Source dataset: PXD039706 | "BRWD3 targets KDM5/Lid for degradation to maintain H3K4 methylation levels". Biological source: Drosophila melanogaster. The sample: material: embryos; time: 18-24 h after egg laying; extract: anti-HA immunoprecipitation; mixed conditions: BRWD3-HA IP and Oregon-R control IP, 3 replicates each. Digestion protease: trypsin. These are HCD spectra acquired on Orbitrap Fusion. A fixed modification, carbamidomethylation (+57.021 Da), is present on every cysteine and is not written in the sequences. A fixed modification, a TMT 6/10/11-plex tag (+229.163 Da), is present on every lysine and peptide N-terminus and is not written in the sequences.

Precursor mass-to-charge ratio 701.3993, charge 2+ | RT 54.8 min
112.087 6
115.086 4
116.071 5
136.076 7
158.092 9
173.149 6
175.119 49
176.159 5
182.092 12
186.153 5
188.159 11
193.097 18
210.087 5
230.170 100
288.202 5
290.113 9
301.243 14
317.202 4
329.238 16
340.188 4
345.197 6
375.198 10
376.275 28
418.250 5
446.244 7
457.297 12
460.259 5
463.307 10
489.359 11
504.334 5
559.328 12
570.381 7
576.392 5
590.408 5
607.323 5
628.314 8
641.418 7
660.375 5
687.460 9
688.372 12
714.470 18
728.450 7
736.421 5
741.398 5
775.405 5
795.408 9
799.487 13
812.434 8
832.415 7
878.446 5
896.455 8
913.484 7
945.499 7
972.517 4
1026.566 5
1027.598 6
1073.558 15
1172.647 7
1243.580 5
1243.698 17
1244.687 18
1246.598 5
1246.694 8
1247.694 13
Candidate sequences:
#1 VQLASAVEAER: confident
Mods: only the fixed ones
Molecular formula: C57[13C]4H105N16[15N]O20
Theoretical neutral mass: 1400.7826 Da
Explained intensity: 43%
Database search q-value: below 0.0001
Residues the ladder does not order: V7-E8, A9-E10
Matched peaks:
112.09	imm(R-NH3)
158.09	y1-NH3
175.12	y1
230.17	cleaved tag
301.24	a1
329.24	b1
375.20	y3
457.30	b2
570.38	b3
641.42	b4
728.45	b5
799.49	b6
832.42	y8
945.50	y9
1027.60	b8
1073.56	y10